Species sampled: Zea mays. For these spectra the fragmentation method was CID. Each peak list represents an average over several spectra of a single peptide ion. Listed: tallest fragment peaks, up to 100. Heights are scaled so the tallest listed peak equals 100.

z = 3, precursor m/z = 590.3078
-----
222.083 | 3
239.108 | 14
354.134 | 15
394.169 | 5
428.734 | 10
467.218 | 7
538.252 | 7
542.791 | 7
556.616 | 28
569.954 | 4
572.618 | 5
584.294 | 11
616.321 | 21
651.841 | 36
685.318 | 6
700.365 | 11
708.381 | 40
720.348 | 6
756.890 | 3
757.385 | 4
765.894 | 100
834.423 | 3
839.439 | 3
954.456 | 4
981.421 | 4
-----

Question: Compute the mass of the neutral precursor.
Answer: 1767.902 Da, obtained as 3 × (m/z − 1.00728).

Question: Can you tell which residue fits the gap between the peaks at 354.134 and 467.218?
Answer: The gap equals 113.084 and corresponds to leucine or isoleucine (L/I), which has a residue mass of 113.084.

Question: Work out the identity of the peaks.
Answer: 700.365 y(7), 428.734 y(8) 2+ +R, 542.791 y(10) 2+ +ID, 616.321 y(11) 2+ +F, 651.841 y(12) 2+ +A, 708.381 y(13) 2+ +L, 765.894 y(14) 2+ +D, 834.423 y(15) 2+ +H, 556.616 y(15) 3+, 239.108 b(2) +TH, 354.134 b(3) +D, 467.218 b(4) +L, 538.252 b(5) +A, 685.318 b(6) +F, 839.439 y(8)-NH3, 954.456 y(9)-NH3, 756.890 y(14)-H2O 2+, 757.385 y(14)-NH3 2+, 584.294 p-H2O 3+

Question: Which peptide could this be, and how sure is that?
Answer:
* THDLAFIDRPQTAAGR - 0.99